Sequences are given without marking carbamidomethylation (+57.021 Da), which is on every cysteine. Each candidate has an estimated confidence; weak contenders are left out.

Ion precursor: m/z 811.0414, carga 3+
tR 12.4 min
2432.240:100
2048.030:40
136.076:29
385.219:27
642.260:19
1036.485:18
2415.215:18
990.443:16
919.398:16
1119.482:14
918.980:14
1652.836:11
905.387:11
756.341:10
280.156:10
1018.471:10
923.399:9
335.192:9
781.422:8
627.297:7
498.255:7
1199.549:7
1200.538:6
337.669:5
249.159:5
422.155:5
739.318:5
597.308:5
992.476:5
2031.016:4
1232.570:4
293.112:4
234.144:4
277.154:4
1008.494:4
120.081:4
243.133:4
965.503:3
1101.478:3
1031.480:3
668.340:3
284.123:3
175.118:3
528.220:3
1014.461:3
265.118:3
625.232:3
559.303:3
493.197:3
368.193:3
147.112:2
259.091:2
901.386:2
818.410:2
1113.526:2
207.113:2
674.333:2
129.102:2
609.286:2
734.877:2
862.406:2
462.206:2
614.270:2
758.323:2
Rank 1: FGGEHNPPSIYLEAYEEYTSK (prob. 99%)
PTMs: none
Theoretical neutral mass: 2430.1016 Da
Mass error: +0.3 ppm
Explained intensity: 42%
Cleavages seen: 15 of 20
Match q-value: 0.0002
Precursor neutral mass: 2430.102 Da
Order not shown by the fragments: F1-H5, P8-S9
Labelled peaks: [(120.08, "imm(F)"), (129.10, "y1-H2O+"), (136.08, "imm(Y)"), (147.11, "y1+"), (234.14, "y2+"), (335.19, "y3+"), (422.16, "internal YEE"), (462.21, "b9++"), (498.26, "y4+"), (528.22, "b5+"), (609.29, "y5-H2O+"), (614.27, "a6+"), (625.23, "b6-NH3+"), (627.30, "y5+"), (642.26, "b6+"), (739.32, "b7+"), (756.34, "y6+"), (901.39, "y7-H2O+"), (905.39, "b9-H2O+"), (919.40, "y7+"), (923.40, "b9+"), (990.44, "y8+"), (1008.49, "a10+"), (1018.47, "b10-H2O+"), (1036.49, "b10+"), (1101.48, "y9-H2O+"), (1119.48, "y9+"), (1199.55, "b11+"), (1232.57, "y10+")]

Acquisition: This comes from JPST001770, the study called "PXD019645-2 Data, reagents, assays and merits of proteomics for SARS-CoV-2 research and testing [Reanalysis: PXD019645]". The study provides deep-scale proteomes of cell lines used in SARS-CoV-2 research (Calu-3, Caco-2, ACE2-transfected A549 and Vero E6) and follows proteome changes in Vero E6 cells on viral infection. It also builds spectral libraries for DIA and PRM assays of SARS-CoV-2 proteins. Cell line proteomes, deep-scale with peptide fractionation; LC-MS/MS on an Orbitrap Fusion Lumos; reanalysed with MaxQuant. Protease used: trypsin. Instrument: Orbitrap Fusion Lumos.